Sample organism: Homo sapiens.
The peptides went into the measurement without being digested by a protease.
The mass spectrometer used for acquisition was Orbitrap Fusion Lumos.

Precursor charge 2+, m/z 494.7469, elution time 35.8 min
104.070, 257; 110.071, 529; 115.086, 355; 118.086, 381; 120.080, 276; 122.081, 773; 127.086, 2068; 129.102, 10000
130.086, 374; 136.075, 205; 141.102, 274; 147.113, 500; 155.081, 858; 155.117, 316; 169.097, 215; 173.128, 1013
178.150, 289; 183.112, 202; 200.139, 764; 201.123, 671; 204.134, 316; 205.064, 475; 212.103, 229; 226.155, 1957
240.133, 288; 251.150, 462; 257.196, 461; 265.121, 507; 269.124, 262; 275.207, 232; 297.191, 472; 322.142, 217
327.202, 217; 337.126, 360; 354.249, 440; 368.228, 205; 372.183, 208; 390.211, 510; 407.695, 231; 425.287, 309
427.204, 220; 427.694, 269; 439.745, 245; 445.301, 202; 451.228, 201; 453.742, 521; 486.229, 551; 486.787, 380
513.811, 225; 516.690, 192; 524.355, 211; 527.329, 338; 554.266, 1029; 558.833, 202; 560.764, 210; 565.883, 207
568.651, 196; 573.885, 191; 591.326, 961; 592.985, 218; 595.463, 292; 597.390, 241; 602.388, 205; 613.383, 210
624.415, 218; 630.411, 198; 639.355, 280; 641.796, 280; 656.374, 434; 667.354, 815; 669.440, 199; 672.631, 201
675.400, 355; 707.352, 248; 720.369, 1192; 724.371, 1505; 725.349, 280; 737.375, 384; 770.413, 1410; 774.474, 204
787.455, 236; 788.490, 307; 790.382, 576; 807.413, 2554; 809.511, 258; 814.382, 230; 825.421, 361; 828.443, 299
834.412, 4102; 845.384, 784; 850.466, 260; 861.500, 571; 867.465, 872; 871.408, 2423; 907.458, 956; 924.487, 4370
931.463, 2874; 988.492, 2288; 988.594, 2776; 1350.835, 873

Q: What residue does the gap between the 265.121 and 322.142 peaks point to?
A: Difference 57.021, in line with glycine (G) (residue mass 57.021).

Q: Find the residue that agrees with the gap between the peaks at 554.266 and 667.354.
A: The observed gap, 113.088, agrees with the residue mass of leucine or isoleucine (L/I), 113.084.

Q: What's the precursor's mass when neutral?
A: That works out to 987.479 Da: (m/z − 1.00728) × 2.

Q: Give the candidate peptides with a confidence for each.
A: GPNERIGM(ox)V
Reliability: 0.99
Next best: none found

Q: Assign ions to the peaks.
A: 834.412: y7, 931.463: y8, 807.413: b8-CH4SO, 871.408: b8, 988.492: p, 127.086: a2, 724.371: b7, 770.413: y7-CH4SO, 720.369: y6, 554.266: b5, 591.326: y5, 867.465: y8-CH4SO, 155.081: b2, 667.354: b6, 201.123: y2-CH4SO, 486.229: p-NH3²⁺, 265.121: y2, 656.374: y6-CH4SO, 118.086: y1, 527.329: y5-CH4SO, 639.355: a6, 427.694: b8-NH3²⁺, 269.124: b3, 707.352: b7-NH3, 427.204: b8-H2O²⁺, 322.142: y3

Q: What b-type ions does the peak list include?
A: b2, b3, b5, b6, b7 and b8.

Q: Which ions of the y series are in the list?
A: y1, y2, y3, y5, y6, y7 and y8.

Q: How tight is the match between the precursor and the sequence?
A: Calculated m/z 494.7477 implies an error of -1.5 ppm.